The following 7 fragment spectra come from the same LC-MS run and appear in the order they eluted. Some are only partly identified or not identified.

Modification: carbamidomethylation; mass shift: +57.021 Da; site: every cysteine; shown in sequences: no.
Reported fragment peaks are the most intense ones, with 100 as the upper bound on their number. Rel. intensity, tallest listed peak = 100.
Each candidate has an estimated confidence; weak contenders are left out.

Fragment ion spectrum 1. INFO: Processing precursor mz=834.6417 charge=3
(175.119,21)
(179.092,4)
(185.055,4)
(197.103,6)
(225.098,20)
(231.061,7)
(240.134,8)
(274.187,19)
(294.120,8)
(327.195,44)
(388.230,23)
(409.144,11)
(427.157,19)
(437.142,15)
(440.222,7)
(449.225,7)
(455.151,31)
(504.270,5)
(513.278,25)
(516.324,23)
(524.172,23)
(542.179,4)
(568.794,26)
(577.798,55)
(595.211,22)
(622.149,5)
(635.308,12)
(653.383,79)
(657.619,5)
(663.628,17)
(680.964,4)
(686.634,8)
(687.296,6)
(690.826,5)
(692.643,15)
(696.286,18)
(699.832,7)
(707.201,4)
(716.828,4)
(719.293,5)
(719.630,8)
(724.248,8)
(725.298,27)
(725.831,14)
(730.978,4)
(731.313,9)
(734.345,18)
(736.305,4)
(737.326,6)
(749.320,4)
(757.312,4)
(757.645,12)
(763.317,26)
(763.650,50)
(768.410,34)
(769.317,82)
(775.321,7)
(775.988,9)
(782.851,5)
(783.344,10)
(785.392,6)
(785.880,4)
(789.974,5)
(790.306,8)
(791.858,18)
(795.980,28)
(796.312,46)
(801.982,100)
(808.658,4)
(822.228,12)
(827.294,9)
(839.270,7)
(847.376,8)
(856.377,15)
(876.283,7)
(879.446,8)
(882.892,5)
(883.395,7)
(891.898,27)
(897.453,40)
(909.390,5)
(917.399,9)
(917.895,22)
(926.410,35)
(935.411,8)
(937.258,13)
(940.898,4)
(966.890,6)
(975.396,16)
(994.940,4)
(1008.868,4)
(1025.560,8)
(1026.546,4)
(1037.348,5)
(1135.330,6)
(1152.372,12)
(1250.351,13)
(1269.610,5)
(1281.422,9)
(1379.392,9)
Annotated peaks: 175.119: y1, 274.187: y2, 388.230: y3, 516.324: y4, 653.383: y5, 327.195: y5^2+, 768.410: y6, 897.453: y7, 449.225: y7^2+, 513.278: y8^2+, 577.798: y9^2+, 1269.610: y10, 635.308: y10^2+, 699.832: y11^2+, 231.061: b2, 455.151: b4, 622.149: b5, 822.228: b7, 937.258: b8, 879.446: y7-H2O, 440.222: y7-H2O^2+, 504.270: y8-H2O^2+, 568.794: y9-H2O^2+, 690.826: y11-H2O^2+, 734.345: y12-H3PO4^2+, 791.858: y13-H3PO4^2+, 856.377: y14-H3PO4^2+, 891.898: y15-H3PO4^2+, 975.396: y16-H3PO4^2+, 437.142: b4-H2O, 524.172: b5-H3PO4, 595.211: b6-H3PO4, 724.248: b7-H3PO4, 1250.351: b11-H3PO4, 1379.392: b12-H3PO4, 876.283: b15-H3PO4^2+, 427.157: a4, 801.982: prec-H3PO4^3+, 197.103: internal SH-CO, 225.098: internal SH
Potential peptides:
  DDSHS[+79.9663]AEDS[+79.9663]EDEKEDHKNVR (85%)
  DDS[+79.9663]HSAEDS[+79.9663]EDEKEDHKNVR (15%)
Positional isomers that this scan does not fully resolve.
Elemental formula: C91H142N30O49P2 | Precursor error: +0.6 ppm | Share of listed intensity explained: 55% | Neutral mass: 2500.903 Da

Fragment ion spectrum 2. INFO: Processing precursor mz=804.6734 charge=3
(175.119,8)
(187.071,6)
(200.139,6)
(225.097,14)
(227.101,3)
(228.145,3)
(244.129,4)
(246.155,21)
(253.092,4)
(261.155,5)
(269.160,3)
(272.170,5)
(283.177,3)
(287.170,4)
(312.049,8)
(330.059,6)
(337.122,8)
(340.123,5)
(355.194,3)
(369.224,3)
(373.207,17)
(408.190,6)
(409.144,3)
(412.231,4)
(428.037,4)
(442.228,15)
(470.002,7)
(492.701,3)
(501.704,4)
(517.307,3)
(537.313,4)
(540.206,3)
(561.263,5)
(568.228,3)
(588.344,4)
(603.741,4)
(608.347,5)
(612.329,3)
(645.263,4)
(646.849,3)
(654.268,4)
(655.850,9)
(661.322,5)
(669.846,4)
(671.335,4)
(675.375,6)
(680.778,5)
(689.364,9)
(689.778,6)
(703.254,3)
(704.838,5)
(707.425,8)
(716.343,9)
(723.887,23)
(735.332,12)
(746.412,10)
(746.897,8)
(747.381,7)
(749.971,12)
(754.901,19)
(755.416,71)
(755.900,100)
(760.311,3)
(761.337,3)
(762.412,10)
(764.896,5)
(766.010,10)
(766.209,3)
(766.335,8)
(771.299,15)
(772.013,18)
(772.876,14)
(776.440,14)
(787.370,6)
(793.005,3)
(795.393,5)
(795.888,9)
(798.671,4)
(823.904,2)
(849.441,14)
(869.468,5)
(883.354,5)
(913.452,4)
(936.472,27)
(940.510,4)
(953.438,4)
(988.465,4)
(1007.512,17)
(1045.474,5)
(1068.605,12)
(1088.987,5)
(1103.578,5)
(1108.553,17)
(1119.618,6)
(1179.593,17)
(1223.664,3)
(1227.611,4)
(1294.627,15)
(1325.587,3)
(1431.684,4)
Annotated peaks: 175.119: y1, 517.307: y5, 588.344: y6, 675.375: y7, 762.412: y8, 849.441: y9, 936.472: y10, 1007.512: y11, 1108.553: y12, 1179.593: y13, 1294.627: y14, 1431.684: y15, 716.343: y15^2+, 823.904: y17^2+, 953.438: y20^2+, 225.097: b2, 340.123: b3, 766.209: b7, 703.254: b13^2+, 1045.474: y22-H3PO4^2+, 1088.987: y23-H3PO4^2+, 409.144: b4-H3PO4, 883.354: b9-H3PO4, 568.228: b11-H3PO4^2+, 603.741: b12-H3PO4^2+, 654.268: b13-H3PO4^2+, 689.778: b14-H3PO4^2+, 772.013: prec-H3PO4^3+, 798.671: prec-H2O^3+, 244.129: internal ATA
Potential peptides:
  HSDS[+79.9663]GSDSKHDATASSSSAAATVR (80%)
  HSDSGS[+79.9663]DSKHDATASSSSAAATVR (15%)
Positional isomers that this scan does not fully resolve.
Neutral mass: 2410.998 Da

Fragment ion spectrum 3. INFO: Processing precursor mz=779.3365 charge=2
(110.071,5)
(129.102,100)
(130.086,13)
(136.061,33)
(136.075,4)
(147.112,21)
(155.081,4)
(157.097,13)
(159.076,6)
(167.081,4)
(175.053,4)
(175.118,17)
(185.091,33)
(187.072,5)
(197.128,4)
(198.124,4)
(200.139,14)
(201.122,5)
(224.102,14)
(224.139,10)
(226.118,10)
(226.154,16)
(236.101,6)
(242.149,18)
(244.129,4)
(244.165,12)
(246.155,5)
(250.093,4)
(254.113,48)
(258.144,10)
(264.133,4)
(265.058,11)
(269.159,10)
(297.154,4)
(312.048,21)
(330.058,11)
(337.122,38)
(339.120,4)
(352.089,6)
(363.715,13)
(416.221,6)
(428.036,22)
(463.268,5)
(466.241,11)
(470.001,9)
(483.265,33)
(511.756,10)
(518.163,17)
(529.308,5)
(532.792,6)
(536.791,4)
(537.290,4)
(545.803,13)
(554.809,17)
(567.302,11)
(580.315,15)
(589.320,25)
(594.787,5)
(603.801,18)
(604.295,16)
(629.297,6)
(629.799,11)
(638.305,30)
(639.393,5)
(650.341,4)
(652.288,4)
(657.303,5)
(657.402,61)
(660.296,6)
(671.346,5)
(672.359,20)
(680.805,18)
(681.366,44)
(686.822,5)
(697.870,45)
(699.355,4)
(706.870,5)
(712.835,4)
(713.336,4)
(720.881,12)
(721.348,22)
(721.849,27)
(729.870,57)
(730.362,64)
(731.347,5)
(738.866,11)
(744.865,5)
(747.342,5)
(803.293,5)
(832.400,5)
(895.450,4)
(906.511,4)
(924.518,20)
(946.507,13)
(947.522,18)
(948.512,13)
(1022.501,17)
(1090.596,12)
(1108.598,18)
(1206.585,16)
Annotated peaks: 147.112: y1, 657.402: y6, 1022.501: y9, 511.756: y9^2+, 1206.585: y11, 603.801: y11^2+, 185.091: b2, 352.089: b3, 129.102: y1-H2O, 130.086: y1-NH3, 639.393: y6-H2O, 363.715: y7-H3PO4^2+, 924.518: y9-H3PO4, 1108.598: y11-H3PO4, 554.809: y11-H3PO4^2+, 594.787: y11-H2O^2+, 638.305: y12-H3PO4^2+, 167.081: b2-H2O, 254.113: b3-H3PO4, 518.163: b5-H2O, 803.293: b8-H3PO4, 657.303: b13-H3PO4^2+, 157.097: a2, 258.144: internal GSL
Potential peptides:
  SPS[+79.9663]PSPTS[+79.9663]PGSLRK (98%)
Elemental formula: C59H102N18O27P2 | Precursor error: -3.4 ppm | Share of listed intensity explained: 34% | Neutral mass: 1556.658 Da

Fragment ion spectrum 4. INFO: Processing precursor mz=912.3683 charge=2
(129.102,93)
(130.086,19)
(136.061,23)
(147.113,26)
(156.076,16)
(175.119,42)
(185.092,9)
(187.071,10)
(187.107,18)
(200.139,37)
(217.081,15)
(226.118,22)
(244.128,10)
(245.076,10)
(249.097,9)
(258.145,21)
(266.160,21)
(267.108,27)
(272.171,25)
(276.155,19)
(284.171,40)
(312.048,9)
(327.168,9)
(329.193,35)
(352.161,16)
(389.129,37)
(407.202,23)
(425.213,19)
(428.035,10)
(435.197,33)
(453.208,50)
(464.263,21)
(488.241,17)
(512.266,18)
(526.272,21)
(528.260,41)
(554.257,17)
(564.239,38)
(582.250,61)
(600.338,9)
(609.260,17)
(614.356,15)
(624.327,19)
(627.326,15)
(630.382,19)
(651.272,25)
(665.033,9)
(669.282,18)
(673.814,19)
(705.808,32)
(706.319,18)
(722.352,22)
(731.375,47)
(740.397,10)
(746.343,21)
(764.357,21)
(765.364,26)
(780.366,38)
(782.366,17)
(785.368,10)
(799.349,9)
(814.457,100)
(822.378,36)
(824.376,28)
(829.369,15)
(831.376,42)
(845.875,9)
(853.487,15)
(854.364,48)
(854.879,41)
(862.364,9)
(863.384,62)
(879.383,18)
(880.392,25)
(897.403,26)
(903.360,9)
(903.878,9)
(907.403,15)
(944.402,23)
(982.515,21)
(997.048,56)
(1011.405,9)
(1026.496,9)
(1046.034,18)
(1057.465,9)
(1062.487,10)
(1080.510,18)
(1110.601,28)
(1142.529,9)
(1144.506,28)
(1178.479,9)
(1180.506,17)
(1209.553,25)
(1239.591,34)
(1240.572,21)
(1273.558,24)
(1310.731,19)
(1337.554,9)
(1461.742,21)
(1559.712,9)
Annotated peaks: 147.113: y1, 284.171: y2, 528.260: y4, 217.081: b2, 453.208: b4, 582.250: b5, 669.282: b6, 782.366: b7, 129.102: y1-H2O, 130.086: y1-NH3, 266.160: y2-H2O, 464.263: y4-CH4SO, 829.369: y7-H3PO4, 944.402: y8-H3PO4, 1144.506: y10-H3PO4, 1273.558: y11-H3PO4, 705.808: y12-H3PO4^2+, 435.197: b4-H2O, 564.239: b5-H2O, 651.272: b6-H2O, 764.357: b7-H2O, 879.383: b8-H2O, 425.213: a4, 554.257: a5, 863.384: prec-H3PO4^2+, 903.360: prec-H2O^2+
Potential peptides:
  ESVHESIDTMS[+79.9663]PM[+15.9949]HK (65%)
  ESVHESIDT[+79.9663]MSPM[+15.9949]HK (35%)
Positional isomers that this scan does not fully resolve.
Neutral mass: 1822.722 Da

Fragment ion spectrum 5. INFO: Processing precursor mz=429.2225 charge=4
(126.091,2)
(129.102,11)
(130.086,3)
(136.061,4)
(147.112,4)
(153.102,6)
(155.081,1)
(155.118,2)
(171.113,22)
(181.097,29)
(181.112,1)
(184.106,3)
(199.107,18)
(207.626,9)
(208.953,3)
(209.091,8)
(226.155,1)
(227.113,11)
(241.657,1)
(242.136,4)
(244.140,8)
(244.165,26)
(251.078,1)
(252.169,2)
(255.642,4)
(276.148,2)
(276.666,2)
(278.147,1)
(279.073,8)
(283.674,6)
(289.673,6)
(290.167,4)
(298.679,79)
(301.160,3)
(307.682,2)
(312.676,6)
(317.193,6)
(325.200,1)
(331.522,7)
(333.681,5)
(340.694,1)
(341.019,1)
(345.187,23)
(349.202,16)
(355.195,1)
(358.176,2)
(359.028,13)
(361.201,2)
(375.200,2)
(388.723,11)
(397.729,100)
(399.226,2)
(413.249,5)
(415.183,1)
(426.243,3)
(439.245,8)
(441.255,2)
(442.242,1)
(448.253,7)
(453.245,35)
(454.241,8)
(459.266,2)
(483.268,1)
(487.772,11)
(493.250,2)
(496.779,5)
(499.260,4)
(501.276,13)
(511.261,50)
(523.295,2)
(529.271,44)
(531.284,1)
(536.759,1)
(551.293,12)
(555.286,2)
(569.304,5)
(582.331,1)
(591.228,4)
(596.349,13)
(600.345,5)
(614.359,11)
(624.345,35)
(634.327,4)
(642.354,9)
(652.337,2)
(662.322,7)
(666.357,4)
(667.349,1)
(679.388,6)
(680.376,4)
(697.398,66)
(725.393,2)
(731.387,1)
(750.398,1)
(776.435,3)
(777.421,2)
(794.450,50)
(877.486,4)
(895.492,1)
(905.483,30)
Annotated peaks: 147.112: y1, 244.165: y2, 600.345: y5, 697.398: y6, 349.202: y6^2+, 794.450: y7, 397.729: y7^2+, 536.759: y9^2+, 358.176: y9^3+, 244.140: b2, 345.187: b3, 442.242: b4, 529.271: b5, 642.354: b6, 129.102: y1-H2O, 130.086: y1-NH3, 226.155: y2-H2O, 355.195: y3-H2O, 582.331: y5-H2O, 679.388: y6-H2O, 680.376: y6-NH3, 776.435: y7-H2O, 777.421: y7-NH3, 388.723: y7-H2O^2+, 877.486: y8-H3PO4, 439.245: y8-H3PO4^2+, 487.772: y9-H3PO4^2+, 227.113: b2-NH3, 511.261: b5-H2O, 624.345: b6-H2O, 312.676: b6-H2O^2+, 361.201: b7-H2O^2+, 317.193: a3, 501.276: a5, 614.359: a6, 171.113: internal TP-CO, 181.097: internal TP-H2O, 199.107: internal TP, 251.078: internal PT[+79.9663]-CO, 279.073: internal PT[+79.9663], 325.200: internal PAR, 399.226: internal TPSL, 454.241: internal PARE, 551.293: internal PPARE
Potential peptides:
  SRTPSLPT[+79.9663]PPAREPK (85%)
  SRTPS[+79.9663]LPTPPAREPK (10%)
Positional isomers that this scan does not fully resolve.
Elemental formula: C71H121N22O25P | Precursor error: -0.1 ppm | Share of listed intensity explained: 66% | Taxon: Macaca mulatta | Neutral mass: 1712.861 Da

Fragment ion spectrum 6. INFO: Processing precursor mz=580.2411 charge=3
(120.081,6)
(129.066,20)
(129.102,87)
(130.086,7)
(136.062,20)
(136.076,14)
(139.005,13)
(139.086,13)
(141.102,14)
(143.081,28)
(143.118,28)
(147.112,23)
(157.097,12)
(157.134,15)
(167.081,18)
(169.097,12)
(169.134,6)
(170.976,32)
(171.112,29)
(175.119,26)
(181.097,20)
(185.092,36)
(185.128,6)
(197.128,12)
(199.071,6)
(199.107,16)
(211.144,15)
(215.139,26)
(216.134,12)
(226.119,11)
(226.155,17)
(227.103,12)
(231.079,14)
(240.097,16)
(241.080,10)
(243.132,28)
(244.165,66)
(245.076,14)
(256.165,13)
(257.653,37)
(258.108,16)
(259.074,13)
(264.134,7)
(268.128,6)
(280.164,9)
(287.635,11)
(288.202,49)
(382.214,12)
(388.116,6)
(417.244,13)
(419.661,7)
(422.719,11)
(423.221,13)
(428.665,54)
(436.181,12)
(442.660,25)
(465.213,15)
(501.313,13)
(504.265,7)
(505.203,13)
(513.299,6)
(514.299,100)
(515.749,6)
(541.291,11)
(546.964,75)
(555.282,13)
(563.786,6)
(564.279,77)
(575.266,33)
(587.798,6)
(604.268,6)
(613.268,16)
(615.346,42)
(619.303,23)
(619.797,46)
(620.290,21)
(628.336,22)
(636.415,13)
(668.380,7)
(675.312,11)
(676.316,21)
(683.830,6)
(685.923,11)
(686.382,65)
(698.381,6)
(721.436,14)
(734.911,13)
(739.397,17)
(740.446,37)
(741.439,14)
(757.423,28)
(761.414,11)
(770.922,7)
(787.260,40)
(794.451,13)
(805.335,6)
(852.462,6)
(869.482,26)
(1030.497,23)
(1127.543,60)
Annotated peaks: 175.119: y1, 288.202: y2, 417.244: y3, 514.299: y4, 257.653: y4^2+, 615.346: y5, 686.382: y6, 757.423: y7, 185.092: b2, 167.081: b2-H2O, 787.260: b8-H3PO4, 157.097: a2
Potential peptides:
  SPS[+79.9663]PPDGS[+79.9663]PAATPEIR (70%)
  S[+79.9663]PSPPDGS[+79.9663]PAATPEIR (15%)
  S[+79.9663]PS[+79.9663]PPDGSPAATPEIR (10%)
Positional isomers that this scan does not fully resolve.
Neutral mass: 1737.701 Da

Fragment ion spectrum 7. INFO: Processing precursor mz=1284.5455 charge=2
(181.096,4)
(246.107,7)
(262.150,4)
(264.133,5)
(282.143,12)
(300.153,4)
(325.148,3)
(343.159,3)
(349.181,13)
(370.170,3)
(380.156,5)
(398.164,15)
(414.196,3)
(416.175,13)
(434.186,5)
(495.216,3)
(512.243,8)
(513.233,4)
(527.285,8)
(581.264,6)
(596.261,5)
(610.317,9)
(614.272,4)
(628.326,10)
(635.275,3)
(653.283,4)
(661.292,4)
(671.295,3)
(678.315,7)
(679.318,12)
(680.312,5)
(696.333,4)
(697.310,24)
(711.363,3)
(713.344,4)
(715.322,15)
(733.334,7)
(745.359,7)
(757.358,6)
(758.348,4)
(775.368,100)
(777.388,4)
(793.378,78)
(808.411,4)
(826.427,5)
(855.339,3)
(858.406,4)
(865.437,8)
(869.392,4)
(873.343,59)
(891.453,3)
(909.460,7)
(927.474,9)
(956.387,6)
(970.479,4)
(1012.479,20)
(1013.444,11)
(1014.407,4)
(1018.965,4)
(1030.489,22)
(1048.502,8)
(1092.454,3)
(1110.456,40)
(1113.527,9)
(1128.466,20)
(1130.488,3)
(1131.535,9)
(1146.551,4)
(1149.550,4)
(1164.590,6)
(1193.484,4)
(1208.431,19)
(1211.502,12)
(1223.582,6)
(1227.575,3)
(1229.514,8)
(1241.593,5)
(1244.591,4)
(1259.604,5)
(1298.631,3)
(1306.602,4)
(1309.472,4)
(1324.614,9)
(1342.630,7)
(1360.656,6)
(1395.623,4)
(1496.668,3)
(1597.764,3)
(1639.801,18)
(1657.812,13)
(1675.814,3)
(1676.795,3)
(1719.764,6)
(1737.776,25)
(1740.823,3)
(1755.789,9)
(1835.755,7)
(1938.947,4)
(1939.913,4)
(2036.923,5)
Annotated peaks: 262.150: y2, 349.181: y3, 512.243: y4, 873.343: y7, 1128.466: y10, 1309.472: y11, 1835.755: y17, 246.107: b3, 434.186: b5, 733.334: b8, 1259.604: b14, 495.216: y4-NH3, 581.264: y5-H3PO4, 678.315: y6-H3PO4, 775.368: y7-H3PO4, 855.339: y7-H2O, 956.387: y8-H2O, 1030.489: y10-H3PO4, 1110.456: y10-H2O, 1211.502: y11-H3PO4, 1395.623: y13-H3PO4, 1496.668: y14-H3PO4, 1737.776: y17-H3PO4, 2036.923: y20-H3PO4, 1018.965: y20-H3PO4^2+, 416.175: b5-H2O, 614.272: b7-H2O, 715.322: b8-H2O, 869.392: b10-H2O, 1241.593: b14-H2O, 1342.630: b15-H3PO4, 1597.764: b18-H3PO4, 282.143: internal TPT-H2O, 300.153: internal TPT, 343.159: internal TPGS, 414.196: internal PGSTA
Potential peptides:
  SGTSTPTTPGSTAIT[+79.9663]PGTPPS[+79.9663]YSSR (80%)
  SGTSTPTTPGSTAITPGT[+79.9663]PPS[+79.9663]YSSR (10%)
  SGTSTPTTPGST[+79.9663]AITPGTPPS[+79.9663]YSSR (5%)
Positional isomers that this scan does not fully resolve.
Neutral mass: 2567.076 Da

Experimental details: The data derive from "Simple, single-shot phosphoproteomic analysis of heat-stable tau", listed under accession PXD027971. Species listed for the study: Macaca mulatta and Rattus norvegicus. The study develops an antibody-free, single-shot LC-MS/MS method to profile phosphorylation across the whole heat-stable tau protein, first in young versus aged rat frontal cortex and then in rhesus macaque prefrontal cortex. Macaques of different ages, young (<18 years) and aged (>18 years), including an aged animal with known low tau phosphorylation, were analysed. Each sample was run as total lysate and after TiO2 phosphopeptide enrichment, using either DTT or TCEP reduction. Recorded for this sample: material: dorsolateral prefrontal cortex; time: 25.3 years of age; age group: aged; extract: heat-stable fraction, TiO2 phosphopeptide enrichment. Digestion was done with trypsin. The experiment used Q Exactive as its mass spectrometer.